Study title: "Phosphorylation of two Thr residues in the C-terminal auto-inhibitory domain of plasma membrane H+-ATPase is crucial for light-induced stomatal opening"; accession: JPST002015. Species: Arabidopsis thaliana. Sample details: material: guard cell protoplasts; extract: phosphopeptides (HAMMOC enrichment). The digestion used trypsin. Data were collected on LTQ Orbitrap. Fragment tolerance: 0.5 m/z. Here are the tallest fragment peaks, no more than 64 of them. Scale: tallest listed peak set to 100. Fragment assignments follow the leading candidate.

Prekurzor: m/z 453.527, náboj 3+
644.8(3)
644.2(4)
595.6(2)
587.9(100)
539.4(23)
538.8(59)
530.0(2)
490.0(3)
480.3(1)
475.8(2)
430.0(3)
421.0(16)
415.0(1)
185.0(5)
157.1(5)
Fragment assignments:
y4 480.3
y9^2+ 587.9
y10^2+ +L 644.2
y10^3+ 430.0
b2 +AL 185.0
y9-98^2+ 538.8
a2 157.1
prec-98^3+ 421.0
Interpretation: ALGS[Phospho]FRS[Phospho]QPHV (0.90)
Mods: phosphorylation on S4 and phosphorylation on S7; Measured neutral mass: 1357.559 Da